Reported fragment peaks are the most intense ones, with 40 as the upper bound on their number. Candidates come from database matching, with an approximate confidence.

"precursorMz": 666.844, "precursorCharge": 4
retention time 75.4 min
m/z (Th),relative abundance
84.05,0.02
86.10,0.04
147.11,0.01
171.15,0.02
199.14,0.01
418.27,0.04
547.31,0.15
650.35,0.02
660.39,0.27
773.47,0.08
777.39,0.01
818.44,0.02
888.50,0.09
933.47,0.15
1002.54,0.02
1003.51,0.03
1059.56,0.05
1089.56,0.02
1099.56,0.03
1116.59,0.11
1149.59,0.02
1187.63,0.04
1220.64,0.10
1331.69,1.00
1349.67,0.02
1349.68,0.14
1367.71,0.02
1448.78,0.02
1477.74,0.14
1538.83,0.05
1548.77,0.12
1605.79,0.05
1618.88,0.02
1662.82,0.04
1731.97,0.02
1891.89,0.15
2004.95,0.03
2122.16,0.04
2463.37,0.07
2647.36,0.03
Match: WGIHRPAPSFAEQAGGNDLLETGIK - 0.99
Molecular formula: C119H182N34O36; Monoisotopic mass: 2663.3456 Da; Cleavages seen: 16 of 24; From protein: ATP synthase subunit beta (atpD, C3K1E6); Position in protein: 106-130; Taxon: Pseudomonas fluorescens; Neutral mass: 2663.347 Da
Fragment annotation:
E-18 immonium: 84.05
L/I immonium: 86.10
y1: 147.11
y4: 418.27
y5: 547.31
b5: 650.35
y6: 660.39
y7: 773.47
b7: 818.44
y8: 888.50
b9: 1002.54
y10: 1059.56
y11-17: 1099.56
y11: 1116.59
b10: 1149.59
y12: 1187.63
b11: 1220.64
b12: 1349.68
b13: 1477.74
b14: 1548.77
b15: 1605.79
b16: 1662.82
b18: 1891.89
b19: 2004.95

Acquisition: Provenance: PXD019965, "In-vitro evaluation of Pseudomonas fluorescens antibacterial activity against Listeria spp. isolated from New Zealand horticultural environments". The sample is from Pseudomonas fluorescens. Sample conditions: material: cells; medium: BHI broth; time: 24 h growth; extract: whole-cell lysate, tryptic digest. The proteins had been digested by trypsin. Acquired on TripleTOF 6600.